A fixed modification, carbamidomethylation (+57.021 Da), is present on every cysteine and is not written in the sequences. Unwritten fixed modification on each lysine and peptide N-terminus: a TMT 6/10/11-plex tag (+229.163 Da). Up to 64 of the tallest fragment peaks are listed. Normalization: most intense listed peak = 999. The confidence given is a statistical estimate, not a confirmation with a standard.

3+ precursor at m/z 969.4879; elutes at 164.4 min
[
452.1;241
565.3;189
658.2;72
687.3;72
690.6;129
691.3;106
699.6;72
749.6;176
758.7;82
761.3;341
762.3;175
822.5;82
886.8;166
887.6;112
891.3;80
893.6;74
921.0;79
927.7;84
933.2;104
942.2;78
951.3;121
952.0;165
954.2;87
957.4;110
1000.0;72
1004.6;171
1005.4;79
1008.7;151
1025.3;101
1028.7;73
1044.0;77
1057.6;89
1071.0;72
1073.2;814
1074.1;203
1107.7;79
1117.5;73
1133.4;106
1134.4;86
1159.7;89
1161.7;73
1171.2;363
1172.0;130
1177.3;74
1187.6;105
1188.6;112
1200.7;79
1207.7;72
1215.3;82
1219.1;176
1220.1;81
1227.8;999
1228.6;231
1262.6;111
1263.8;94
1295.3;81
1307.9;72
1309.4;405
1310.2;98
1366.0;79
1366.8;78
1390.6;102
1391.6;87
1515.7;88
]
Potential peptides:
* IFHDLDMLTTVQEENEPVIYNR with an M+1 precursor, leaning
Neutral mass: 2905.442 Da (M+1 peak)
Annotated peaks: 452.1 -> y3, 565.3 -> y4, 658.2 -> b9²⁺, 749.6 -> b11-H2O²⁺, 758.7 -> b11²⁺, 761.3 -> y6, 762.3 -> y6 iso1, 822.5 -> b12²⁺, 886.8 -> b13²⁺, 951.3 -> b14²⁺, 1004.6 -> y8, 1005.4 -> y8 iso1, 1008.7 -> b15²⁺, 1073.2 -> b16²⁺, 1133.4 -> y9, 1134.4 -> y9 iso1, 1171.2 -> b18²⁺, 1227.8 -> b19²⁺, 1262.6 -> y10, 1263.8 -> y10 iso1, 1309.4 -> b20²⁺, 1366.0 -> b21²⁺, 1390.6 -> y11, 1391.6 -> y11 iso1, 1515.7 -> b11

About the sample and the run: This sample is of Homo sapiens origin. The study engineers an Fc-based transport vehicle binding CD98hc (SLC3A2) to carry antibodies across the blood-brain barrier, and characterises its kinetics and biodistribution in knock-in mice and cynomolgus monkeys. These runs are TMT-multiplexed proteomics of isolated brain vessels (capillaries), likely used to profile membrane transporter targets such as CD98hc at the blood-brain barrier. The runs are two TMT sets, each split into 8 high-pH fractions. The digesting enzyme was trypsin. The spectra come from Orbitrap Fusion, and fragmentation was by CID. Low-resolution MS/MS; allow 0.5 m/z on fragment masses.